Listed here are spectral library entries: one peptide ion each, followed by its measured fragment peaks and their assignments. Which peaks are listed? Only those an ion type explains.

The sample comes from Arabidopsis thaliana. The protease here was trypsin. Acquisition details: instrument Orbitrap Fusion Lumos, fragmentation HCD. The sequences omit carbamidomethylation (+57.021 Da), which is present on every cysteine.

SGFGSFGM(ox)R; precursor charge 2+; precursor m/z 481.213
117.065 0.06 (a2) | 120.080 1.00 (immonium F) | 145.060 0.12 (b2) | 175.119 0.09 (y1) | 177.102 0.13 (int GF-CO) | 205.097 0.06 (int GF)
207.113 0.04 (int SF-CO) | 235.109 0.04 (int SF) | 274.119 0.07 (b3-H2O) | 292.129 0.08 (b3) | 315.177 0.06 (y3-CH4SO) | 379.176 0.11 (y3)
400.179 0.03 (y7-H2O^2) | 462.246 0.10 (y4-CH4SO) | 472.207 0.04 (parent-H2O^2) | 526.244 0.09 (y4) | 549.278 0.15 (y5-CH4SO) | 606.302 0.62 (y6-CH4SO)
613.278 0.16 (y5) | 652.282 0.06 (y6-H2O) | 670.299 0.46 (y6) | 753.370 0.08 (y7-CH4SO) | 810.384 0.04 (y8-CH4SO)
Certainty: very strong

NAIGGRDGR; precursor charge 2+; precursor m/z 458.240
158.091 0.46 (a2) | 175.118 0.41 (y1) | 186.087 0.49 (b2) | 232.140 1.00 (y2) | 243.134 0.09 (y4-H2O^2) | 271.176 0.23 (a3)
299.172 0.13 (b3) | 365.700 0.15 (y7^2) | 401.219 0.10 (y8^2) | 449.731 0.41 (parent-NH3^2) | 600.285 0.72 (y6-NH3) | 617.314 0.17 (y6)
684.343 0.58 (b7) | 713.372 0.35 (y7-NH3)
Certainty: very strong

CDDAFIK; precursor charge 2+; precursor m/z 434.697
120.080 0.40 (immonium F) | 129.102 1.00 (y1-H2O) | 130.086 0.41 (y1-NH3) | 133.043 0.28 (a1) | 147.113 0.57 (y1) | 260.196 0.19 (y2)
407.267 0.13 (y3) | 478.302 0.18 (y4) | 593.334 0.45 (y5) | 708.364 0.12 (y6)
Certainty: very strong

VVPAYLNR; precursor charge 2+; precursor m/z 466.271
136.075 0.39 (immonium Y) | 141.102 0.30 (int PA-CO) | 169.097 0.20 (int PA) | 171.149 0.44 (a2) | 175.119 0.15 (y1) | 197.127 0.07 (int VP)
199.144 0.19 (b2) | 289.161 0.07 (y2) | 332.160 0.09 (int PAY) | 367.204 0.58 (y6^2) | 402.245 0.11 (y3) | 565.311 0.70 (y4)
619.320 0.08 (y5-NH3) | 636.349 0.66 (y5) | 716.381 0.08 (y6-NH3) | 733.403 1.00 (y6)
Certainty: very strong